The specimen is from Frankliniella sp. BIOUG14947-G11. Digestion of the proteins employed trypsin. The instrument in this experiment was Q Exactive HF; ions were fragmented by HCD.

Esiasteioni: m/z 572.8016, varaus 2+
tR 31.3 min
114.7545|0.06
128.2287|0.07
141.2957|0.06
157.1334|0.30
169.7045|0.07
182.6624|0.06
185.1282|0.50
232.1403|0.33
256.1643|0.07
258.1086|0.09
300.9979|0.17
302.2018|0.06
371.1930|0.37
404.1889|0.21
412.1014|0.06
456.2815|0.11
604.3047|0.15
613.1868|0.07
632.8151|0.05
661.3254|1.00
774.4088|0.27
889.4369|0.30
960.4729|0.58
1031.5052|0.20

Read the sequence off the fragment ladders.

Precursor record: m/z 572.8016 | charge 2+ | neutral mass 1143.589 Da.

Start at 19.018 (water plus a proton) and follow the y series from the C-terminus:
y2 232.1403: +213.1225 = a gap that could be G + R, or N + V
y4 404.1889: +172.0486 = a gap that could be D + G
y 604.3047: +200.1158 = a gap that could be L/I + S, or T + V
y 661.3254: +57.0207 = G
y 774.4088: +113.0834 = L/I
y 889.4369: +115.0281 = D
y 960.4729: +71.0360 = A
y 1031.5052: +71.0323 = A
From the final y ion to the whole peptide (MH+): 113.09 = L/I

Beginning at a proton (1.007), read the b ions from the N-terminus:
b2 185.1282: +184.1209 = a gap that could be A + L/I
b3 256.1643: +71.0361 = A
b4 371.1930: +115.0287 = D

That gives LAADLG<gap 200.1158><gap 172.0486><gap 213.1225>; these steps do not settle the rest. Leu and Ile weigh the same, so both are written L.

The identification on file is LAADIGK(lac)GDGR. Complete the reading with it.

K(lac) accounts for the 200.1158 gap (calc. 200.116).
GD accounts for the 172.0486 gap (calc. 172.048).
GR accounts for the 213.1225 gap (calc. 213.123).
Whole peptide: calculated 1143.588 Da, measured 1143.589.

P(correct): 0.90
Assigned peaks:
a2: 157.1334
b2: 185.1282
y2: 232.1403
b3: 256.1643
AAD internal: 258.1086
b4: 371.1930
y4: 404.1889
y5: 604.3047
y6: 661.3254
y7: 774.4088
y8: 889.4369
y9: 960.4729
y10: 1031.5052